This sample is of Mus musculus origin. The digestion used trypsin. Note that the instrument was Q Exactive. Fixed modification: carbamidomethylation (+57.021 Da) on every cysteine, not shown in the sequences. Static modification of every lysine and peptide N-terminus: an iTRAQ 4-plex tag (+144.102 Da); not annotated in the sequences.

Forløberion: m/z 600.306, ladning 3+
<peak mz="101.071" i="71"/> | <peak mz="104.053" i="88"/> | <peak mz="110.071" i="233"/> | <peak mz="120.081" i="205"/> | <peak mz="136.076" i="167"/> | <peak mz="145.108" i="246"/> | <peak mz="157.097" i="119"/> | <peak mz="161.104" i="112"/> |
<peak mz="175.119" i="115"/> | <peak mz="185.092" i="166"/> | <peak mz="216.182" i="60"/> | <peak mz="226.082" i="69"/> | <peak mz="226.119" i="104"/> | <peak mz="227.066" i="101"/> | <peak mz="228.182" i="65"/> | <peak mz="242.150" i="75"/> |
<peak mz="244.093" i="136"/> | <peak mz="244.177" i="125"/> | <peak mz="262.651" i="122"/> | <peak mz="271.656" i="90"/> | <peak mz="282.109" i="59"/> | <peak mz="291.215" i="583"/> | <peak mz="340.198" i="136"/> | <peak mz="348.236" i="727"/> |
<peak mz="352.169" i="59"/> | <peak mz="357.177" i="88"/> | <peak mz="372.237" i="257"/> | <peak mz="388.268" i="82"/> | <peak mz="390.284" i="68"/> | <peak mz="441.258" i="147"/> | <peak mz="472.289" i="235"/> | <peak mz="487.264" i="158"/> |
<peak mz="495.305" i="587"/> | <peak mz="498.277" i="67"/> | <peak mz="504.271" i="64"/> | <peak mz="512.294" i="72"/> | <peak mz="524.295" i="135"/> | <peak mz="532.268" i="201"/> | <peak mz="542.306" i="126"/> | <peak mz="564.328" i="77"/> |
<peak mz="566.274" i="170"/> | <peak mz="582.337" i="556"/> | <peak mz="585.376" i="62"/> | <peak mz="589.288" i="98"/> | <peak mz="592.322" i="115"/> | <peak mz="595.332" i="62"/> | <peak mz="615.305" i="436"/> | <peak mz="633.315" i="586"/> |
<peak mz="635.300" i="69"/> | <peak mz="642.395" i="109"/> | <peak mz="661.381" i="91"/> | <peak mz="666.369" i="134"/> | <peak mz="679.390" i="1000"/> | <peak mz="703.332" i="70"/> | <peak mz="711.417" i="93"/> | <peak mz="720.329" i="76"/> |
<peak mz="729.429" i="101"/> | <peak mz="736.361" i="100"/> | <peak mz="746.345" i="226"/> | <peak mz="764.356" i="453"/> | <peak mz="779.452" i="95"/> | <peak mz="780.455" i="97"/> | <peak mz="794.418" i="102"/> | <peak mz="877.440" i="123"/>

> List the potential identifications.
VQCTMLQDPSFGK, confident

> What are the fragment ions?
101.07 (immonium Q) | 104.05 (immonium M) | 120.08 (immonium F) | 145.11 (cleaved tag) | 157.10 (internal-PS-CO) | 185.09 (internal-PS) | 216.18 (a1) | 242.15 (internal-LQ) | 244.09 (internal-QD) | 244.18 (b1) | 291.22 (y1) | 340.20 (y5++) | 348.24 (y2) | 357.18 (internal-LQD) | 372.24 (b2) | 495.31 (y3) | 504.27 (a3) | 532.27 (b3) | 564.33 (y4-H2O) | 582.34 (y4) | 615.31 (b4-H2O) | 633.32 (b4) | 661.38 (y5-H2O) | 679.39 (y5) | 736.36 (a5) | 746.35 (b5-H2O) | 764.36 (b5) | 794.42 (y6) | 877.44 (b6)